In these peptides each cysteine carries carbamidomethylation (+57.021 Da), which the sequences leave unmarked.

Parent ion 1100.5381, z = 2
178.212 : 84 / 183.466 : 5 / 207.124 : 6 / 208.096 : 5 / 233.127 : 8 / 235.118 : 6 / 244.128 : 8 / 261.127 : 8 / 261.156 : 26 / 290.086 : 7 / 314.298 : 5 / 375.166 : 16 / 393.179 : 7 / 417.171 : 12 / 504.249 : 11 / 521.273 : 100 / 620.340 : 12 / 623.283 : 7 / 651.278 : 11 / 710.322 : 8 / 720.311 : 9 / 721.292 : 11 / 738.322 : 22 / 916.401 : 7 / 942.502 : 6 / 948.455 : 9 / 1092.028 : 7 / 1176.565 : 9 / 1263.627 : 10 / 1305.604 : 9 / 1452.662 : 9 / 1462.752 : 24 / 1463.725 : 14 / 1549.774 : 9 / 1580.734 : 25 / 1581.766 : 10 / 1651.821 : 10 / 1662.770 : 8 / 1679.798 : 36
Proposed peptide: TSNNPHSPIVEEFQVPYNK (0.99)
Modified residues: none
Chemical formula: C98H146N26O32
Theoretical neutral mass: 2199.0596 Da
Annotation:
  207.124 int. PH-28
  235.118 int. PH
  244.128 y2-17
  261.156 y2
  375.166 int. PYN
  417.171 b4
  504.249 y4-17
  521.273 y4
  620.340 y5
  651.278 b6
  710.322 a7
  720.311 b7-18
  721.292 b7-17
  738.322 b7
  948.455 b9
  1092.028 precursor-17^2
  1176.565 b11
  1305.604 b12
  1452.662 b13
  1462.752 y12
  1549.774 y13
  1580.734 b14
  1662.770 b15-17
  1679.798 b15

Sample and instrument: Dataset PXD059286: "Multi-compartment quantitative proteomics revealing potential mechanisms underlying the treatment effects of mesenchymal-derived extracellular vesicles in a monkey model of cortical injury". Organism: Macaca mulatta. Sample details: material: depleted plasma; health: cortical injury of primary motor cortex; time: 14 days after injury (before second infusion). Peptides were produced with trypsin as the protease. Instrument used: Orbitrap Fusion Lumos. Fragmentation used: HCD.